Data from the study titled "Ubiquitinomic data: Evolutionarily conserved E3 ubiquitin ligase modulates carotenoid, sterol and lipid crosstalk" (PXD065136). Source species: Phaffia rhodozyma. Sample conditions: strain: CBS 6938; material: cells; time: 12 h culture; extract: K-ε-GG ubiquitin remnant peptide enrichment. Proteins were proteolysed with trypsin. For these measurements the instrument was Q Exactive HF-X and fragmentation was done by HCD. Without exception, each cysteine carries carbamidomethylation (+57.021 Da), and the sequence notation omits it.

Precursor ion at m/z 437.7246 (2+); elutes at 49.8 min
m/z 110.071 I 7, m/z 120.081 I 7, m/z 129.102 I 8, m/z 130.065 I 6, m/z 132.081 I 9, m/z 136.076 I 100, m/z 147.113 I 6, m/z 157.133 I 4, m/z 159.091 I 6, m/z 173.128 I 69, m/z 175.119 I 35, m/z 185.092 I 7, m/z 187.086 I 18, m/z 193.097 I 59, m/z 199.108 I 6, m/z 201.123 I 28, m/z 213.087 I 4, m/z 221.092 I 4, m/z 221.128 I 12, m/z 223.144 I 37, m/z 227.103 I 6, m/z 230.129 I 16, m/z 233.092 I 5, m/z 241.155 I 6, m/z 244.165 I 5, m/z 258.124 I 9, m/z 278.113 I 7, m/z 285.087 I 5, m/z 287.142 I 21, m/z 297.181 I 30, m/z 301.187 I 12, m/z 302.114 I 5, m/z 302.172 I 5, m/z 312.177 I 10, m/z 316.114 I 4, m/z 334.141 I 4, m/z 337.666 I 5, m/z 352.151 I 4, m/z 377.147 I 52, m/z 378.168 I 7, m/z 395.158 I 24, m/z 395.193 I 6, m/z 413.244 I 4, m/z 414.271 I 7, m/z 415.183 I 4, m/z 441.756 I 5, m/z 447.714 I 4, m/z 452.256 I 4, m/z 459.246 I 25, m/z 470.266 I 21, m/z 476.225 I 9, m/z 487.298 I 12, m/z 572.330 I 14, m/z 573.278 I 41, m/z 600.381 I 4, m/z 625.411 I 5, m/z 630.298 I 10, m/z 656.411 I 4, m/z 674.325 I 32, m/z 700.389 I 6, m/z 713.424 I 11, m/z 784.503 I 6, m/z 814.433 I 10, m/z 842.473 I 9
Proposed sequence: SITPWDR (90%)
Elemental formula: C39H59N11O12
Calculated mass: 873.4345 Da
Precursor error: +0.2 ppm
Cleavages seen: 4 of 6
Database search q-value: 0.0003
Protein: TPMT family (A0A0F7SI01)
Observed mass: 873.435 Da
Order taken from the database: S1-I2, W5-D6
Ions assigned: immonium W (159.091); a(2) (173.128); y(1) (175.119); b(2) (201.123); y(4) 2+ (287.142); b(3) (302.172); y(5) 2+ (337.666); y(3) (476.225); y(4) (573.278); y(5) (674.325)